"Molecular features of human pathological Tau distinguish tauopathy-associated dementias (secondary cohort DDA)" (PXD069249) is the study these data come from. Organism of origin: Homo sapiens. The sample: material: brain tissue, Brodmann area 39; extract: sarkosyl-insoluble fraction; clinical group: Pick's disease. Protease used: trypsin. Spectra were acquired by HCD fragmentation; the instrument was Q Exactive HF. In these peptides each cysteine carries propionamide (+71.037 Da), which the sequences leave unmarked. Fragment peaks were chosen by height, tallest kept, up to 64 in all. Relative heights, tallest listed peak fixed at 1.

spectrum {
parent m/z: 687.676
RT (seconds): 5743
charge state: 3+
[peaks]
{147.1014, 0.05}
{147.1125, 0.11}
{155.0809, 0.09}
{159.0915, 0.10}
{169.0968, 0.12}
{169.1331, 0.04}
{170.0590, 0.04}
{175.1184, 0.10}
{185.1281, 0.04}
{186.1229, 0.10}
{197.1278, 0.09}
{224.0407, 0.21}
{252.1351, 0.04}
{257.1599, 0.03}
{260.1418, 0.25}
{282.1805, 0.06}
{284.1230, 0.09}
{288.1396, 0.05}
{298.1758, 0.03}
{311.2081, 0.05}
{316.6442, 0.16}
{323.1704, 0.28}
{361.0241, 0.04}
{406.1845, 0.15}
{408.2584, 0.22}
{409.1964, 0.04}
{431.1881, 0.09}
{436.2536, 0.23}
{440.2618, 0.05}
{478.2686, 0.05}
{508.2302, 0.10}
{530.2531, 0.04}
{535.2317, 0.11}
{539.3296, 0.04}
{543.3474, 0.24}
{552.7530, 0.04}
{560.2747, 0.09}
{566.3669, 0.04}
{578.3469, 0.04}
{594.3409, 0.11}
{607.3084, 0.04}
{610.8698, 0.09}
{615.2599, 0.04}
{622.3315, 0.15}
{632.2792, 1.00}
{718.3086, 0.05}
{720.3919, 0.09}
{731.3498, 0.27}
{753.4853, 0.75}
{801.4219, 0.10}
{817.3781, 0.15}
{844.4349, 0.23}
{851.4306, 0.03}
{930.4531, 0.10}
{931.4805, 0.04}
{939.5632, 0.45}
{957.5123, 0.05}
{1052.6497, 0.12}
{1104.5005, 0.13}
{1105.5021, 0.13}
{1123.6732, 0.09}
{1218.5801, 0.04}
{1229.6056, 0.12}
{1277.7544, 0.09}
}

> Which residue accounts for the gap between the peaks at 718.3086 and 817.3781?
Taking the difference yields 99.0695, in agreement with valine (V), residue mass 99.0684.

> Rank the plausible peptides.
CLPGEFVSEALLVPEGCR, probability 99%

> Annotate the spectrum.
632.2792 y5
731.3498 y6
260.1418 a2
844.4349 y7
316.6442 y5(2+)
406.1845 y3
817.3781 b7
1105.5021 b10 isotope
1104.5005 b10
535.2317 y4
175.1184 y1
431.1881 PGEF internal
284.1230 PGE internal
718.3086 b6
288.1396 b2
957.5123 y8
615.2599 y5-NH3